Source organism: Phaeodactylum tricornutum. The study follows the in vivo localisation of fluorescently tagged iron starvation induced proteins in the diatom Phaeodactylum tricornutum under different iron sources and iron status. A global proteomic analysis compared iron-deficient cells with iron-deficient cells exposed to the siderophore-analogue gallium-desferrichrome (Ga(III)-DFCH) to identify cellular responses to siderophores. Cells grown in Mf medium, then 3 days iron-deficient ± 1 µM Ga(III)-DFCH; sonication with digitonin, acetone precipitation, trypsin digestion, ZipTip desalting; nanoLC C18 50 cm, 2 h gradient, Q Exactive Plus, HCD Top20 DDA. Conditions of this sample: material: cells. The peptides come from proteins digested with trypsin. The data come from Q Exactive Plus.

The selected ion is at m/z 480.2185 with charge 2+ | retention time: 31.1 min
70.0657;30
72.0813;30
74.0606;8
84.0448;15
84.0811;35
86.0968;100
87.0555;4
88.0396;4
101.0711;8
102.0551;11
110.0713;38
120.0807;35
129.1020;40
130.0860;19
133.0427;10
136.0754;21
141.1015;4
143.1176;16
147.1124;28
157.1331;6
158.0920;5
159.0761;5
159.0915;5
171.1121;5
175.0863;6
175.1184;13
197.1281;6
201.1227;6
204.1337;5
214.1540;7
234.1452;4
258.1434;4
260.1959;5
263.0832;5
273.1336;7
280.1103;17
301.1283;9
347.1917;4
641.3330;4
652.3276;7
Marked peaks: 147.11 is y(1) +K | 347.19 is y(3) +AE | 652.33 is y(6) +ASF | 129.10 is y(1)-H2O | 130.09 is y(1)-NH3 | 258.14 is y(2)-H2O | 133.04 is a(1) | 280.11 is a(2) | 84.04 is imm E-H2O | 84.08 is imm K-NH3 | 102.06 is imm E | 120.08 is imm F
Top hit: C[Carbamidomethyl]FASFAEK 90%
PTMs: carbamidomethylation on C1
Calculated mass: 958.4219 Da
Bonds covered: 3 of 7
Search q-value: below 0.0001
Protein's organism: Phaeodactylum tricornutum
Neutral mass: 958.422 Da